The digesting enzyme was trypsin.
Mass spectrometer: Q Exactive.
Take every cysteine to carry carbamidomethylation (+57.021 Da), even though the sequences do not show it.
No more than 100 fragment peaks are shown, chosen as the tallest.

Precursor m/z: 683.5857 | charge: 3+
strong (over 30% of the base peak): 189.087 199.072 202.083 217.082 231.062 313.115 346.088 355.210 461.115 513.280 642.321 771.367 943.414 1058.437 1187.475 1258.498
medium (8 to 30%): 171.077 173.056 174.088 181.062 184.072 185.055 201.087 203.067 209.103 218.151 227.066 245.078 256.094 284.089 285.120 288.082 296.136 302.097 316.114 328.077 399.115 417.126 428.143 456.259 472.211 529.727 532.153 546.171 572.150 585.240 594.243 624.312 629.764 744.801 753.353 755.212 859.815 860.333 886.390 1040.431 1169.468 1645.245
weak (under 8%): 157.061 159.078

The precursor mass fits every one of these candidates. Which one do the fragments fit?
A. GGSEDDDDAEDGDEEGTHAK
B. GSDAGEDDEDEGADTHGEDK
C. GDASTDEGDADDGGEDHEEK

Answer: A

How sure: near certain, 99%
Identified fragments: 218.151 -> y2; 355.210 -> y3; 456.259 -> y4; 513.280 -> y5; 642.321 -> y6; 771.367 -> y7; 886.390 -> y8; 943.414 -> y9; 472.211 -> y9^2; 1058.437 -> y10; 529.727 -> y10^2; 1187.475 -> y11; 594.243 -> y11^2; 629.764 -> y12^2; 744.801 -> y14^2; 859.815 -> y16^2; 202.083 -> b3; 624.312 -> y6-18; 753.353 -> y7-18; 1040.431 -> y10-18; 1169.468 -> y11-18; 585.240 -> y11-18^2; 184.072 -> b3-18; 313.115 -> b4-18; 428.143 -> b5-18; 174.088 -> a3; 159.078 -> int(GT); 173.056 -> int(DG); 189.087 -> int(SE-28); 199.072 -> int(SE-18); 201.087 -> int(AE); 203.067 -> int(DD-28); 209.103 -> int(HA); 217.082 -> int(SE); 227.066 -> int(ED-18); 231.062 -> int(DD); 245.078 -> int(ED); 288.082 -> int(DGD); 296.136 -> int(GTH); 302.097 -> int(DDA); 316.114 -> int(DAE); 346.088 -> int(DDD); 417.126 -> int(DDDA); 461.115 -> int(DDDD)